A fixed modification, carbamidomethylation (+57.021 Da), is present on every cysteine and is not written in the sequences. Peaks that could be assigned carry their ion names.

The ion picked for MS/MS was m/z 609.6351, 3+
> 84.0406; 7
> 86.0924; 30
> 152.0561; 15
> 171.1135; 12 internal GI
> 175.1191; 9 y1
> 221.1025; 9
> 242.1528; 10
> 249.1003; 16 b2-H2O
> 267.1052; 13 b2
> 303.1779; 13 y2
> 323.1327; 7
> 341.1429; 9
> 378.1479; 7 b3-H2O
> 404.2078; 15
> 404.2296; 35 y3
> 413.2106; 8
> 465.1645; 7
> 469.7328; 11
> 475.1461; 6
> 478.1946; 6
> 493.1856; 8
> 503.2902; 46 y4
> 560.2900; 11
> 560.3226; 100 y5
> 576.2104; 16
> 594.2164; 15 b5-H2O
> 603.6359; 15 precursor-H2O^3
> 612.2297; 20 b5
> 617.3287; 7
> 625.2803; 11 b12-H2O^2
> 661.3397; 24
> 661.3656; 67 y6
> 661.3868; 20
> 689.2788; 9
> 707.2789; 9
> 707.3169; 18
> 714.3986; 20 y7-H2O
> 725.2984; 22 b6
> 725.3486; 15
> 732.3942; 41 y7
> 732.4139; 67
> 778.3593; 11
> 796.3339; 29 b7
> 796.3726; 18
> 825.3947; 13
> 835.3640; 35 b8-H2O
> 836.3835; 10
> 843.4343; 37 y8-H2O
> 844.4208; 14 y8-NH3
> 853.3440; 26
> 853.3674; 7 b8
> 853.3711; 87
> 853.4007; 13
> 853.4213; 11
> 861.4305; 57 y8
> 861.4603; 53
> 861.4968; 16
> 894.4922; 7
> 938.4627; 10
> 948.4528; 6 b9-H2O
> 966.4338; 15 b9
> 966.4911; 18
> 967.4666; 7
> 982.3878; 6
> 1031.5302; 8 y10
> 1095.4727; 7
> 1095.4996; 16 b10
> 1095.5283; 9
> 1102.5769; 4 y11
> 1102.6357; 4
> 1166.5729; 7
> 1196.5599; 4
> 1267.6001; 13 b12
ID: EHEDTLAGIEATGVTQR, almost certain
Mods: none
Monoisotopic mass: 1825.8806 Da
Error: +1.6 ppm
Share of listed intensity explained: 51%
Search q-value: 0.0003
Organism: Escherichia coli
Precursor neutral mass: 1825.883 Da

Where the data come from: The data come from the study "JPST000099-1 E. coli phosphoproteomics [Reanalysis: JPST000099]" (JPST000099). The biological source of the sample is Escherichia coli. Recorded for this sample: extract: phosphopeptide enrichment. The proteins had been digested by trypsin. The mass spectrometer was TripleTOF 5600.